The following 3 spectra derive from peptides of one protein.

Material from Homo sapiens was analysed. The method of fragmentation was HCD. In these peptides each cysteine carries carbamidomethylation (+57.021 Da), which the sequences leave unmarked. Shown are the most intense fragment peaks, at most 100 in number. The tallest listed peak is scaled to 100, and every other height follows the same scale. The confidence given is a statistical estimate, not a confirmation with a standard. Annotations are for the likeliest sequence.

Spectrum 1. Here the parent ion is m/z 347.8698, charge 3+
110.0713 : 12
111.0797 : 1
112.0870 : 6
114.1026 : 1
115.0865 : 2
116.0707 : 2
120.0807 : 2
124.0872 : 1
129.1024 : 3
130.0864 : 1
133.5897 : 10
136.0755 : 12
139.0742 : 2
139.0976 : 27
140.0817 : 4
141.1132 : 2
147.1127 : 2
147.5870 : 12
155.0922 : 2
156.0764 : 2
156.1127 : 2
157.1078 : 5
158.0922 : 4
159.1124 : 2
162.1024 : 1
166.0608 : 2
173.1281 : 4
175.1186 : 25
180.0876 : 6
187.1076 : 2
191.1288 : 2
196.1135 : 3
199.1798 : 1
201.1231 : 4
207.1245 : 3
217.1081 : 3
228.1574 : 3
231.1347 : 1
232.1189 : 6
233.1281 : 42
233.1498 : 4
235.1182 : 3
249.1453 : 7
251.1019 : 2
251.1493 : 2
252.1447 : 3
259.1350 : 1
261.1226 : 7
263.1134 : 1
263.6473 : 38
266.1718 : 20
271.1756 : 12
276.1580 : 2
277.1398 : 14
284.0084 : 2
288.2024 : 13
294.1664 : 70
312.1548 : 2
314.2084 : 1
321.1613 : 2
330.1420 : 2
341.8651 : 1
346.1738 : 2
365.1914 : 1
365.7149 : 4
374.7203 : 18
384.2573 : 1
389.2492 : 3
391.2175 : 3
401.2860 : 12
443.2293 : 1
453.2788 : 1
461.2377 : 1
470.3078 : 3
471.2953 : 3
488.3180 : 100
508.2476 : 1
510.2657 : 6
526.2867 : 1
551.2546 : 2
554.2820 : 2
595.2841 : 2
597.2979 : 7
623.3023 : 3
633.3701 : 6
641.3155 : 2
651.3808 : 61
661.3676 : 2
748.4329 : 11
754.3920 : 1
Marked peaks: 175.1186 = y1 +R, 288.2024 = y2 +I, 401.2860 = y3 +I, 488.3180 = y4 +S, 651.3808 = y5 +Y, 748.4329 = y6 +P, 374.7203 = y6 2+, 294.1664 = b2 +RH, 147.5870 = b2 2+, 391.2175 = b3 +P, 196.1135 = b3 2+, 554.2820 = b4 +Y, 641.3155 = b5 +S, 321.1613 = b5 2+, 754.3920 = b6 +I, 157.1078 = y1-H2O, 158.0922 = y1-NH3, 271.1756 = y2-NH3, 384.2573 = y3-NH3, 470.3078 = y4-H2O, 471.2953 = y4-NH3, 633.3701 = y5-H2O, 365.7149 = y6-H2O 2+, 276.1580 = b2-H2O, 277.1398 = b2-NH3, 139.0742 = b2-NH3 2+, 187.1076 = b3-H2O 2+, 623.3023 = b5-H2O, 312.1548 = b5-H2O 2+, 266.1718 = a2, 526.2867 = a4, 341.8651 = parent-H2O 3+, 173.1281 = int. SI-CO, 201.1231 = int. SI, 207.1245 = int. HP-CO, 233.1281 = int. PY-CO, 235.1182 = int. HP, 251.1019 = int. YS, 261.1226 = int. PY, 314.2084 = int. SII, 461.2377 = int. PYSI, 110.0713 = imm H, 112.0870 = imm R-NH3, 136.0755 = imm Y
Candidates, best first:
#1 RHPYSIIR, secure

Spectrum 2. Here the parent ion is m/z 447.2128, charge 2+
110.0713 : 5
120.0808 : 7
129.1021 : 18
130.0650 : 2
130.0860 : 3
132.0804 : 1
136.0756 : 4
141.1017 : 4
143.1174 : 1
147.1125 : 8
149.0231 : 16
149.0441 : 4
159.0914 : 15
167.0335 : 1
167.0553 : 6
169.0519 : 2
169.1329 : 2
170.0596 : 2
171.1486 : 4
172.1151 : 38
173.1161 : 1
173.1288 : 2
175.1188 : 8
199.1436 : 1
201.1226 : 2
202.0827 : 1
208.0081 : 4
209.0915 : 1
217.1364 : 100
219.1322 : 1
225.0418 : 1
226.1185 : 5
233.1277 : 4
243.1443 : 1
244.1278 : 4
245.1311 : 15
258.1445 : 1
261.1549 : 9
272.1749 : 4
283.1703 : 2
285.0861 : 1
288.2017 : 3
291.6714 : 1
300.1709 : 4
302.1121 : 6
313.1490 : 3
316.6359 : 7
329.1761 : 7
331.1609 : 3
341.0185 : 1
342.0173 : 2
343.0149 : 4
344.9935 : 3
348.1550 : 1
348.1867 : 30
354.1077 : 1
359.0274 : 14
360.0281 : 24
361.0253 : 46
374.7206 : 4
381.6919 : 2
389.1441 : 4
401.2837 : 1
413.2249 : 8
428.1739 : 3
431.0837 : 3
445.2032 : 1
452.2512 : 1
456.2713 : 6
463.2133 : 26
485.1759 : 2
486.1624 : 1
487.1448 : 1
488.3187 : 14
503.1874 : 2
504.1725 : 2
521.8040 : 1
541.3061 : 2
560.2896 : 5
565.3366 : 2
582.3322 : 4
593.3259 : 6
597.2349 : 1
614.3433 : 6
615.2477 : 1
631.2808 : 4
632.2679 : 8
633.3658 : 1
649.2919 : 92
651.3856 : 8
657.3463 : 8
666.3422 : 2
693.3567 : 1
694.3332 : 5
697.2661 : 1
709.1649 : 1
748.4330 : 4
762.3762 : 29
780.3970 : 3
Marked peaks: 147.1125 = y1 +K, 261.1549 = y2 +N, 348.1867 = y3 +S, 463.2133 = y4 +D, 649.2919 = y5 +W, 762.3762 = y6 +L, 381.6919 = y6 2+, 245.1311 = b2 +ML, 129.1021 = y1-H2O, 130.0860 = y1-NH3, 243.1443 = y2-H2O, 244.1278 = y2-NH3, 331.1609 = y3-NH3, 445.2032 = y4-H2O, 631.2808 = y5-H2O, 632.2679 = y5-NH3, 316.6359 = y5-NH3 2+, 217.1364 = a2, 202.0827 = int. SN, 272.1749 = int. LW-CO, 300.1709 = int. LW, 302.1121 = int. WD, 389.1441 = int. WDS, 503.1874 = int. WDSN, 159.0914 = imm W
Candidates, best first:
#1 MLWDSNK, secure

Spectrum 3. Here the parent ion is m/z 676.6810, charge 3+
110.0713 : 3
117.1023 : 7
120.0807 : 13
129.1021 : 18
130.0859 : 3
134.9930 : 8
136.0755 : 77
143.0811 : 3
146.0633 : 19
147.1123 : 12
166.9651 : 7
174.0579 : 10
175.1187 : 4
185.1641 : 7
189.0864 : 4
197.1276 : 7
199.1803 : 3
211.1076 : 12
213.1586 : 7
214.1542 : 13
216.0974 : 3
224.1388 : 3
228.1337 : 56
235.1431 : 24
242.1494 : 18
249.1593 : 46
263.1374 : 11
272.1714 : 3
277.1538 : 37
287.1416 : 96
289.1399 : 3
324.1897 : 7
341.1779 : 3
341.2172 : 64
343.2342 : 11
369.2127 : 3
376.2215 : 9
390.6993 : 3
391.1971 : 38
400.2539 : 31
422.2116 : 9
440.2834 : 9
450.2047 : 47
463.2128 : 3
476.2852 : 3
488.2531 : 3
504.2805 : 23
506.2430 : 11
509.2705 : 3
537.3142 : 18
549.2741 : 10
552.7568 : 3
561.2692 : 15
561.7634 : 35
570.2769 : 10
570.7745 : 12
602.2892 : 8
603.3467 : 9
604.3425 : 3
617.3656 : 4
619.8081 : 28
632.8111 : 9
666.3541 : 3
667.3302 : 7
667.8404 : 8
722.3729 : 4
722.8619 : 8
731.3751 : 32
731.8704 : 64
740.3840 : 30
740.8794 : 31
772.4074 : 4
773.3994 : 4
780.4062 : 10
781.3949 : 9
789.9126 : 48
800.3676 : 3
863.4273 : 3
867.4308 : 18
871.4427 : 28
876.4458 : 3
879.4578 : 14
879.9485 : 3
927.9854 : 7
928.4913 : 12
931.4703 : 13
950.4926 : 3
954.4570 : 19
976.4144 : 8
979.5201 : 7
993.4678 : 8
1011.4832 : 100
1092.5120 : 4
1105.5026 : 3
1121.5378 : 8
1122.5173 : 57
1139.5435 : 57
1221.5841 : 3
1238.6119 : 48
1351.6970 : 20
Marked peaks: 147.1123 = y1 +K, 343.2342 = y3 +PV, 400.2539 = y4 +G, 537.3142 = y5 +H, 666.3541 = y6 +E, 780.4062 = y7 +N, 390.6993 = y7 2+, 867.4308 = y8 +S, 954.4570 = y9 +S, 1011.4832 = y10 +G, 506.2430 = y10 2+, 1139.5435 = y11 +Q, 570.2769 = y11 2+, 1238.6119 = y12 +V, 619.8081 = y12 2+, 1351.6970 = y13 +L, 740.3840 = y14 2+ +Q, 789.9126 = y15 2+ +V, 871.4427 = y16 2+ +Y, 927.9854 = y17 2+ +L, 174.0579 = b1 +[+42.0106]-M, 287.1416 = b2 +L, 450.2047 = b3 +Y, 549.2741 = b4 +V, 129.1021 = y1-H2O, 130.0859 = y1-NH3, 993.4678 = y10-H2O, 1121.5378 = y11-H2O, 1122.5173 = y11-NH3, 561.2692 = y11-H2O 2+, 561.7634 = y11-NH3 2+, 1221.5841 = y12-NH3, 667.8404 = y13-NH3 2+, 731.3751 = y14-H2O 2+, 731.8704 = y14-NH3 2+, 781.3949 = y15-NH3 2+, 772.4074 = b6-H2O, 146.0633 = a1, 422.2116 = a3, 185.1641 = int. LV-CO, 197.1276 = int. PV, 213.1586 = int. LV, 214.1542 = int. QL-CO, 228.1337 = int. VQ, 235.1431 = int. YV-CO, 242.1494 = int. QL, 249.1593 = int. LY-CO, 263.1374 = int. YV, 277.1538 = int. LY, 341.2172 = int. VQL, 376.2215 = int. LYV, 391.1971 = int. YVQ, 440.2834 = int. VQLV, 504.2805 = int. LYVQ, 110.0713 = imm H, 136.0755 = imm Y, 570.7745 = y11 2+ isotope, 740.8794 = y14 2+ isotope, 928.4913 = y17 2+ isotope
Candidates, best first:
#1 [+42.0106]-MLYVQLVQGSSNEHGPVK, secure

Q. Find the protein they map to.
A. Vascular endothelial growth factor D (VEGFD, O43915).

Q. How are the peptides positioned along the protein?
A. MLYVQLVQGSSNEHGPVK (13-30), RHPYSIIR (197-204), MLWDSNK (226-232).

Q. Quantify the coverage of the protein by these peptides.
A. 33 of 354 residues, which is 9%.